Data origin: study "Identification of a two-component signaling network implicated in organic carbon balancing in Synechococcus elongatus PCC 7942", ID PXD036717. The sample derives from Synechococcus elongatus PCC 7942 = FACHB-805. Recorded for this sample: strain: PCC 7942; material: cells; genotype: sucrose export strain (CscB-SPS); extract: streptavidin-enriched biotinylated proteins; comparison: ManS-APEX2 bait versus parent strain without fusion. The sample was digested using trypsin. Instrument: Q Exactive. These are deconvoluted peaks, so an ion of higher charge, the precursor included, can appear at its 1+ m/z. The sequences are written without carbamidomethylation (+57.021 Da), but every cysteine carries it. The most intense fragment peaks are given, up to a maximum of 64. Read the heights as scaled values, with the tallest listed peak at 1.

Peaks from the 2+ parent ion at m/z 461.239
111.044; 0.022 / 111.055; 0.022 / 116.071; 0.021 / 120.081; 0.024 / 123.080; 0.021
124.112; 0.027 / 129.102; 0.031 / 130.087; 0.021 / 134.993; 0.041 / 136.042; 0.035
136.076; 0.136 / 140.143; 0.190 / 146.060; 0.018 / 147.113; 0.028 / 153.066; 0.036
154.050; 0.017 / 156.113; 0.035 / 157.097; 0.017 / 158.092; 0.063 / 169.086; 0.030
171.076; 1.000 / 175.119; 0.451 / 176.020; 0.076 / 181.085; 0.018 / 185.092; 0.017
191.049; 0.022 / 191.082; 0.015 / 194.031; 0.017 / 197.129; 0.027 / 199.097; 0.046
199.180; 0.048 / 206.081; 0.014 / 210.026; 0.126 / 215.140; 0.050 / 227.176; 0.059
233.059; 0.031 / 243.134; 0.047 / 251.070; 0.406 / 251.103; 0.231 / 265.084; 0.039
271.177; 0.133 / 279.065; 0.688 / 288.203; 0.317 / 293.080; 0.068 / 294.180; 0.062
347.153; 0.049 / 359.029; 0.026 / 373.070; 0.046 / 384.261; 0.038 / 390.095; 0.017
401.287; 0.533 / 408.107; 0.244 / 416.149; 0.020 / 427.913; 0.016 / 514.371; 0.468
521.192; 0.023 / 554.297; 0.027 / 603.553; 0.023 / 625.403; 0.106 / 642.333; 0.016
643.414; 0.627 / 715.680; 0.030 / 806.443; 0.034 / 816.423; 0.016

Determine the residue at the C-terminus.
Arginine, symbol R.

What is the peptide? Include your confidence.
DM[Dioxidation]EIILR (prob. 0.90)

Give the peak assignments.
279.065 b2
643.414 y5
401.287 y3
514.371 y4
175.119 y1
251.070 a2
288.203 y2
408.107 b3
271.177 y2-NH3
625.403 y5-H2O
293.080 int(M[Dioxidation]E)
158.092 y1-NH3
227.176 int(II)
215.140 int(EI-CO)
199.180 int(II-CO)
243.134 int(EI)
265.084 int(M[Dioxidation]E-CO)
384.261 y3-NH3
806.443 y6
521.192 b4
390.095 b3-H2O

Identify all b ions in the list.
b2, b3 and b4.

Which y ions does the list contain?
y1, y2, y3, y4, y5 and y6.

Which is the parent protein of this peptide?
C-phycocyanin beta subunit (cpcB1, P06539), residues 86 to 92; the same sequence is also encoded elsewhere (other genes: 1).